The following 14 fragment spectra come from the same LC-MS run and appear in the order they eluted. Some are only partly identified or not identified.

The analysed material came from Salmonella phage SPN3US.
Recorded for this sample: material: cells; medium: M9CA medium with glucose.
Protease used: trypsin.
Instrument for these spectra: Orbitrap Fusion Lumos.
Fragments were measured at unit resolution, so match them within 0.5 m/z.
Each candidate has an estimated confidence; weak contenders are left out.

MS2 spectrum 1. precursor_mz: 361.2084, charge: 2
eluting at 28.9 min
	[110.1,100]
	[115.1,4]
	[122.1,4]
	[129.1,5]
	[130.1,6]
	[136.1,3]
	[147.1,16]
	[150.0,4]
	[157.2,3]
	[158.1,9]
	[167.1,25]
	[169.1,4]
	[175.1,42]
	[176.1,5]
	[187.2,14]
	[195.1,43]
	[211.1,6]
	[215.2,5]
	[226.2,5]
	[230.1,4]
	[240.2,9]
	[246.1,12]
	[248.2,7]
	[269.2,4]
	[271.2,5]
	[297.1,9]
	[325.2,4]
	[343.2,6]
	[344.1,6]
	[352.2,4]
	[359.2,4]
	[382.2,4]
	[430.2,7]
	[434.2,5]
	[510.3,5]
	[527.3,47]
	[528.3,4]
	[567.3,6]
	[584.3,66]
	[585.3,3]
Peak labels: 175.1 [y1]; 359.2 [y3]; 430.2 [y4]; 527.3 [y5]; 584.3 [y6]; 195.1 [b2]; 434.2 [b5]; 158.1 [y1-NH3]; 271.2 [y2-NH3]; 510.3 [y5-NH3]; 567.3 [y6-NH3]; 167.1 [a2]; 352.2 [parent-H2O²⁺]; 528.3 [y5 iso1]; 585.3 [y6 iso1]
Peptide call: HGPAAIR
Confidence in the match: very high
Next best: none
Calculated monoisotopic mass: 720.4031 Da; Precursor mass error: -1.2 ppm

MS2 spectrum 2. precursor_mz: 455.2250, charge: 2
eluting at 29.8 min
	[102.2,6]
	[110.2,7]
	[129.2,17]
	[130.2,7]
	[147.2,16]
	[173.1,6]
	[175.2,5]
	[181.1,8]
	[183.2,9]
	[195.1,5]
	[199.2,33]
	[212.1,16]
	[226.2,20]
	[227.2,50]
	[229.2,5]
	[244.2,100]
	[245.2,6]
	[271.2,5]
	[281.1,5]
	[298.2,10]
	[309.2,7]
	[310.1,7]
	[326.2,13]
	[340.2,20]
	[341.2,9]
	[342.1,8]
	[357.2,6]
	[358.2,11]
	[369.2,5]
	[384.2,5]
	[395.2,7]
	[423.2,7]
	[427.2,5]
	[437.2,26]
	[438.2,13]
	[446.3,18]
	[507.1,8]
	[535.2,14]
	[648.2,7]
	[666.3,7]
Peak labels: no assignments
Peptide call: no reliable match

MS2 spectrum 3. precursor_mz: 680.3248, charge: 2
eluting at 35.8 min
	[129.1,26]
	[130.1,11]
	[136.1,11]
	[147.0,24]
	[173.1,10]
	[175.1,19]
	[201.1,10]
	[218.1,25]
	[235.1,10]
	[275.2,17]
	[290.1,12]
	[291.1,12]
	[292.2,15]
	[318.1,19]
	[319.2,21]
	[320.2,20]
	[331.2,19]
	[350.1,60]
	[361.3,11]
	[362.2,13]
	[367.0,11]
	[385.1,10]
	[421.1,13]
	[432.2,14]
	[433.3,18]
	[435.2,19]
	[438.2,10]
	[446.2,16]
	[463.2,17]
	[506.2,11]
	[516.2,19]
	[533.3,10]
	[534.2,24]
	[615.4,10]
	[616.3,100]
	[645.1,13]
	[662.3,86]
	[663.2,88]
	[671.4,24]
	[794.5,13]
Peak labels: no assignments
Peptide call: none found

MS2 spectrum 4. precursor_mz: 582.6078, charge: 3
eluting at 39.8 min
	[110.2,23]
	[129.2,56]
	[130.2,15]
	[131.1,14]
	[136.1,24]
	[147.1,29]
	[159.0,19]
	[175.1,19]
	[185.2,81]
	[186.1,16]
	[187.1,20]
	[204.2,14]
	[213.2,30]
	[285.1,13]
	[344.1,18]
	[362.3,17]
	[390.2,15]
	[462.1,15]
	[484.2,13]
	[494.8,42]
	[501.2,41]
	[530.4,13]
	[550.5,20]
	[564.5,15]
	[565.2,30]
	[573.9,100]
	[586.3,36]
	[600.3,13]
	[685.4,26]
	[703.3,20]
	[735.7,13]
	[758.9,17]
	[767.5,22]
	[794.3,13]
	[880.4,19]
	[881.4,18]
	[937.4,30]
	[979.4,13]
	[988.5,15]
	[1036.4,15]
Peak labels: 147.1 [y1]; 390.2 [y7²⁺]; 880.4 [y8]; 767.5 [y13²⁺]; 213.2 [b2]; 484.2 [b8²⁺]; 129.2 [y1-H2O]; 185.2 [a2]; 136.1 [Y immonium]
Peptide call: VIETMYETGKDM(+15.99)NAK
Confidence in the match: moderate
Next best: none

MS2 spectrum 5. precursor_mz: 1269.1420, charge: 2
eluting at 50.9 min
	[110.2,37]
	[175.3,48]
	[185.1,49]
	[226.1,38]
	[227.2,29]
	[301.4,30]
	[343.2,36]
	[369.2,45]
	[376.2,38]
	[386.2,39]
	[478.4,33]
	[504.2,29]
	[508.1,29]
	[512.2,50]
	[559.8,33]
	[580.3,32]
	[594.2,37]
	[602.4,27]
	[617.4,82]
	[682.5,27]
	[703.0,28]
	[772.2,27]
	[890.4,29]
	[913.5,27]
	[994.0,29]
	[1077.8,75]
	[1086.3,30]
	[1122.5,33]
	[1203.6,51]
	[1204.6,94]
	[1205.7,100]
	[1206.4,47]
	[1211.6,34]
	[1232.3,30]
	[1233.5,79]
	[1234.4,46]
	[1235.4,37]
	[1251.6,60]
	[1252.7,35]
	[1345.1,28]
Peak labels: no assignments
Peptide call: unassigned

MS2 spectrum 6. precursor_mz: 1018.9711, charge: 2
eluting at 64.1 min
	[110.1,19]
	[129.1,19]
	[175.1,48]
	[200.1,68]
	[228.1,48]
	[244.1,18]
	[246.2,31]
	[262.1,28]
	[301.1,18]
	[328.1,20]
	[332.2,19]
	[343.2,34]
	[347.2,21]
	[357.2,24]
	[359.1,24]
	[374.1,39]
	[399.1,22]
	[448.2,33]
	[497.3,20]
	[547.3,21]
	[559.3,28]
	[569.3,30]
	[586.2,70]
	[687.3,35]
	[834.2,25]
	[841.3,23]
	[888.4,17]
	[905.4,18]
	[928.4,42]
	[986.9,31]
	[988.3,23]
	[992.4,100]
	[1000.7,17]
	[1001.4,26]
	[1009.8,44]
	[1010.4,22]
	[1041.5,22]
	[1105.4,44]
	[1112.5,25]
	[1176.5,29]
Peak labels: no assignments
Peptide call: no reliable match

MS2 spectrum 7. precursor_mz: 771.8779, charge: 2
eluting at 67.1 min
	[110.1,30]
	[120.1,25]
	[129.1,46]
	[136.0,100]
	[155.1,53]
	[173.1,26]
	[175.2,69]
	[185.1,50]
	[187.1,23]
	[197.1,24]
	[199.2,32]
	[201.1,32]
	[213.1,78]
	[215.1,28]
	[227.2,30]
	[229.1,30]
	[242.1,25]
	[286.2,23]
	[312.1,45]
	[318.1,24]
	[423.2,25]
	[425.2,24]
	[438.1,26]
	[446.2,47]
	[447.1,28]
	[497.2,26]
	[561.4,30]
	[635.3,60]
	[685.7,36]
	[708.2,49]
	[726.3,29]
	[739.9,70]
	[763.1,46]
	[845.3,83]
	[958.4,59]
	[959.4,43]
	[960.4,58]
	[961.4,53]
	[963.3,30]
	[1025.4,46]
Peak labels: 175.2 [y1]; 446.2 [y4]; 561.4 [y5]; 708.2 [y6]; 845.3 [y7]; 423.2 [y7²⁺]; 958.4 [y8]; 635.3 [y11²⁺]; 685.7 [y12²⁺]; 173.1 [b2]; 229.1 [y2-NH3]; 763.1 [parent-H2O²⁺]; 110.1 [H immonium]; 120.1 [F immonium]; 959.4 [y8 iso1]
Peptide call: GDTPDVLHFDISAR
Confidence in the match: high
Next best: none
Calculated monoisotopic mass: 1541.7474 Da; Precursor mass error: -4.0 ppm

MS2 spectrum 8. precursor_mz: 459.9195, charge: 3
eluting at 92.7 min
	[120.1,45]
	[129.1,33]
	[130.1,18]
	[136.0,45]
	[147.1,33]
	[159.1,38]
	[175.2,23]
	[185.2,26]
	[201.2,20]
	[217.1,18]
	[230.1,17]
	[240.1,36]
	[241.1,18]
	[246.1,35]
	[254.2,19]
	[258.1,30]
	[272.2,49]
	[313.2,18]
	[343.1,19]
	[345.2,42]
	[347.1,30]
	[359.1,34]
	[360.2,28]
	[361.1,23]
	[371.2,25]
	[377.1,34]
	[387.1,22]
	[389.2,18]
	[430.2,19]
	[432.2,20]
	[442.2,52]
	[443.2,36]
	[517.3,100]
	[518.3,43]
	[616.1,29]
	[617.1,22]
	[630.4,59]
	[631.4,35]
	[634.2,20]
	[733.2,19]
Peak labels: no assignments
Peptide call: none found

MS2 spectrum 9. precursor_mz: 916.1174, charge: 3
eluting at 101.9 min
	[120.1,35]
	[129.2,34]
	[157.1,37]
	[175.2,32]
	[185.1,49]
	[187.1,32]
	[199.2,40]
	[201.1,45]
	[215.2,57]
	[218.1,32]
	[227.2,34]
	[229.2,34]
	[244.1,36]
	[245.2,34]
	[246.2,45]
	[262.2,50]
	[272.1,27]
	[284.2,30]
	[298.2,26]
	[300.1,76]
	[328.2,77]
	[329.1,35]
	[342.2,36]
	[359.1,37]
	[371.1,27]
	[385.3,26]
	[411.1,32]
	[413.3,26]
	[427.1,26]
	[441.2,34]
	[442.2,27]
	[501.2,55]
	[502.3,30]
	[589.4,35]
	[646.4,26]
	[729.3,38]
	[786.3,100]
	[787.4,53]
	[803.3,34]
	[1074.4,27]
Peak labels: 175.2 [y1]; 501.2 [y4]; 729.3 [y6]; 786.3 [y7]; 359.1 [b3]; 157.1 [y1-H2O]; 218.1 [a2]
Peptide call: NMITGAAQM(+15.99)DGAILVVAATDGPMPQTR isolated at M+1
Confidence in the match: high
Next best: none
Calculated monoisotopic mass: 2744.3296 Da

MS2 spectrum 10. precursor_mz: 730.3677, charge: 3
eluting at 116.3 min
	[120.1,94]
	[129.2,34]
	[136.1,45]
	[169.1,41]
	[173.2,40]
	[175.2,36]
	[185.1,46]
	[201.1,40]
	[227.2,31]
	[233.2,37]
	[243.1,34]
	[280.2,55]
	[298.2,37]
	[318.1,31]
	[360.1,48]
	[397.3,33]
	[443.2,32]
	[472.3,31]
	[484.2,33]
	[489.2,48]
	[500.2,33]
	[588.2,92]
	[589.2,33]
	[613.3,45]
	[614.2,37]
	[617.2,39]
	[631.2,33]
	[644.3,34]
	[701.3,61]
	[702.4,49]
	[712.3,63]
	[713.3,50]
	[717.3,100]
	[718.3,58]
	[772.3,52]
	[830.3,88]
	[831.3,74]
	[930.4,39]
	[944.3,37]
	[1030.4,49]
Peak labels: no assignments
Peptide call: unassigned

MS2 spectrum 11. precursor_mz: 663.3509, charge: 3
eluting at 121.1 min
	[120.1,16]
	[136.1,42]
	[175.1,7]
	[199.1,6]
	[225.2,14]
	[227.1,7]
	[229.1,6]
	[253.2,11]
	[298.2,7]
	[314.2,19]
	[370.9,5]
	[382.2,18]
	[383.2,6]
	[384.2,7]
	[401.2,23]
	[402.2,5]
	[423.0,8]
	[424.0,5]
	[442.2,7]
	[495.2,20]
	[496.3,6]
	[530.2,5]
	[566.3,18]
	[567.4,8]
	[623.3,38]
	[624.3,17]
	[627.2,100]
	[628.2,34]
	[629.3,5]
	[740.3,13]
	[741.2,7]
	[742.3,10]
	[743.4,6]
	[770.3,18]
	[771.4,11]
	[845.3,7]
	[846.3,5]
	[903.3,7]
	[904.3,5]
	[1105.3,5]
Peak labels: no assignments
Peptide call: no confident match

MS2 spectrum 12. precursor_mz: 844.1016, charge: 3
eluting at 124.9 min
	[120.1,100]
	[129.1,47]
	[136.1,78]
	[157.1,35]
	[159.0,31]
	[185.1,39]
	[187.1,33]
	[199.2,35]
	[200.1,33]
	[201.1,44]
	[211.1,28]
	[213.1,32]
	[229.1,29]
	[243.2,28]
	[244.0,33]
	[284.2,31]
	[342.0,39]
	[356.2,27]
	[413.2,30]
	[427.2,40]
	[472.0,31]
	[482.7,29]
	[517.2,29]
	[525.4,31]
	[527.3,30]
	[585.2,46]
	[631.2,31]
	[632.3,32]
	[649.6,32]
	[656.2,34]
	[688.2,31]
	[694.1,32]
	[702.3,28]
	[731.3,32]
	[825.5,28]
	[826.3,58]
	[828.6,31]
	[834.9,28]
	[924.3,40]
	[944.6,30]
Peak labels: no assignments
Peptide call: no peptide assigned

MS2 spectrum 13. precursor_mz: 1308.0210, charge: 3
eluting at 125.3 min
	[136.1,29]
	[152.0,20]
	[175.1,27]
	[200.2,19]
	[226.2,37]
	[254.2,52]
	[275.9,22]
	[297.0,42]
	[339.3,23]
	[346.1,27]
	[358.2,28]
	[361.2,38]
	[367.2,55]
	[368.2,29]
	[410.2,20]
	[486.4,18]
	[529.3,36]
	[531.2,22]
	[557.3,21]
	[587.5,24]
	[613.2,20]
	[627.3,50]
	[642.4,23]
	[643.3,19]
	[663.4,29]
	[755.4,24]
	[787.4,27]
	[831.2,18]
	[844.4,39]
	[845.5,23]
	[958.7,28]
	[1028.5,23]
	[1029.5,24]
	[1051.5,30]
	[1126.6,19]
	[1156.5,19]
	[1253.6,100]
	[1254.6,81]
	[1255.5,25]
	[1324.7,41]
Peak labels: no assignments
Peptide call: none found

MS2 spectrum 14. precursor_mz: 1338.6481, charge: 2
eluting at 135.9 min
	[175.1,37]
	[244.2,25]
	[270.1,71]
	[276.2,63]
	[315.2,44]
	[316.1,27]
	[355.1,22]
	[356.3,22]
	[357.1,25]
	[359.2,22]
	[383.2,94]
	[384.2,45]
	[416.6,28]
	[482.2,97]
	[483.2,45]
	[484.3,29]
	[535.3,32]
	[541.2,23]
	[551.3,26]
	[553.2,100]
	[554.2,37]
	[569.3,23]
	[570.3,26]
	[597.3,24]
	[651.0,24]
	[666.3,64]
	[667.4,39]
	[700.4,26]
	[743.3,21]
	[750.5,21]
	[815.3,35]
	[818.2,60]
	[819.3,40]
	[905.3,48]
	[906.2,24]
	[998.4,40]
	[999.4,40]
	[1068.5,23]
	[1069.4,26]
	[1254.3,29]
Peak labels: no assignments
Peptide call: no confident match